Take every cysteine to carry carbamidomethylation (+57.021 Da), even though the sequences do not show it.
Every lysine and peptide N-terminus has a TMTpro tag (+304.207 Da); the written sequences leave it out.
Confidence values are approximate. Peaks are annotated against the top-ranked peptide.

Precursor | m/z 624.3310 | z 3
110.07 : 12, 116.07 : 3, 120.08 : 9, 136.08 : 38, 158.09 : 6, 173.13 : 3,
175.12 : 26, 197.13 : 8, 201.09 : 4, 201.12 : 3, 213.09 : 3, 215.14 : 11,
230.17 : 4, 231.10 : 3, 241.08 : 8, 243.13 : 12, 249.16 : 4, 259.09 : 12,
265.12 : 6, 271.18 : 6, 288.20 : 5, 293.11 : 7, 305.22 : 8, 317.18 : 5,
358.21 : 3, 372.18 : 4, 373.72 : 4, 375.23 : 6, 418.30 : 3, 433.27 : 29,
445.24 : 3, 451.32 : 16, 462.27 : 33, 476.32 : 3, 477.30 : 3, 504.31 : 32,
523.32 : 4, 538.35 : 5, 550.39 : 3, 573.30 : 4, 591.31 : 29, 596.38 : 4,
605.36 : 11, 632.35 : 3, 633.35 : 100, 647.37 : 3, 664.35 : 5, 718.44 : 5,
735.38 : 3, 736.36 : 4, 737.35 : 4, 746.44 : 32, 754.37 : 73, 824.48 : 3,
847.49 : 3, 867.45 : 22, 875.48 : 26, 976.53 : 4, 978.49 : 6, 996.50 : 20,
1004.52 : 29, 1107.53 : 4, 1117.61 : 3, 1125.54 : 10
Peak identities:
y1 +R: 175.12
y2 +I: 288.20
y3 +S: 375.23
y4 +S: 462.27
y5 +E: 591.31
y6 +Y: 754.37
y7 +I: 867.45
y8 +E: 996.50
y9 +E: 1125.54
b1 +Q: 433.27
b2 +A: 504.31
b3 +E: 633.35
b4 +L: 746.44
b5 +E: 875.48
b6 +E: 1004.52
b7 +I: 1117.61
y1-NH3: 158.09
y2-NH3: 271.18
y3-NH3: 358.21
y4-NH3: 445.24
y5-H2O: 573.30
y6-H2O: 736.36
y6-NH3: 737.35
y8-H2O: 978.49
y9-H2O: 1107.53
a2: 476.32
a3: 605.36
a4: 718.44
a5: 847.49
a6: 976.53
int. SI-CO: 173.13
int. AE: 201.09
int. SI: 201.12
int. EL-CO: 215.14
int. EE-CO: 231.10
int. EE-H2O: 241.08
int. EL: 243.13
int. EE: 259.09
int. YE-CO: 265.12
int. YE: 293.11
int. ELE: 372.18
imm(Y): 136.08
whole tag: 305.22
Candidate: QAELEEIYESSIR, 0.99
Mods: only the fixed ones | Monoisotopic mass: 1869.9645 Da | Precursor mass error: +3.6 ppm | Bond coverage: 12 of 12 | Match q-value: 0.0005 | Protein match: Adhesion G protein-coupled receptor E5 (ADGRE5, P48960) | Taxon: Homo sapiens | Residues the ladder does not order: none

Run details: The sample was prepared from Homo sapiens. Recorded for this sample: material: cells. Digestion protease: trypsin. The technique used to fragment the peptides was HCD.